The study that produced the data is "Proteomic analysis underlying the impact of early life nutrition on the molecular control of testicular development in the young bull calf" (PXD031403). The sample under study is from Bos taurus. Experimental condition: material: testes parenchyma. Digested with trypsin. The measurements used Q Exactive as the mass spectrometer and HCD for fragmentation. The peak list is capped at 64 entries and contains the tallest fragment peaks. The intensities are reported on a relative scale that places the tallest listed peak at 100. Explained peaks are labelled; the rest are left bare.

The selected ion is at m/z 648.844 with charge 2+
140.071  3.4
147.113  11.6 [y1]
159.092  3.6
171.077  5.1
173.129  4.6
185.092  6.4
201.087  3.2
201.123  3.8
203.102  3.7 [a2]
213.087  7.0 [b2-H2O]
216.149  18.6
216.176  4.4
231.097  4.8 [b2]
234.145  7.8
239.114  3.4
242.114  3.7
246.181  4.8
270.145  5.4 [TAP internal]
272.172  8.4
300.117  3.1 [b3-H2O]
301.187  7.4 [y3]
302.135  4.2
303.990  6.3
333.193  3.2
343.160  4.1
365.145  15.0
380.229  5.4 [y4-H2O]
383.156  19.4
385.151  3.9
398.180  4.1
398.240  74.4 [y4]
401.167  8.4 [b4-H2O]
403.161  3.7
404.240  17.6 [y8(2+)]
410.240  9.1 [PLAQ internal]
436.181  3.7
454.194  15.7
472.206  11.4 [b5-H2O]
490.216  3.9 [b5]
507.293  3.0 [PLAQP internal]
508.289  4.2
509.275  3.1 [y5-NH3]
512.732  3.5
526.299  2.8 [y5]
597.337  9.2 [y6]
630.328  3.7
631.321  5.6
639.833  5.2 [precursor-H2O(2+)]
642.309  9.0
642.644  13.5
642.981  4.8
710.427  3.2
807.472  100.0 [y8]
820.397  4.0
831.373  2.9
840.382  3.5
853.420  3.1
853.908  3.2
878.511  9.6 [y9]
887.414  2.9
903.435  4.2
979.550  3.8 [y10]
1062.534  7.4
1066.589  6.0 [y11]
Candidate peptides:
1) ETSTAPLAQPPGK (0.99)
Modifications: none; Molecular formula: C56H93N15O20; Organism: Bos taurus; Residues whose order the peaks leave open: E1-T2, P6-L7, P11-G12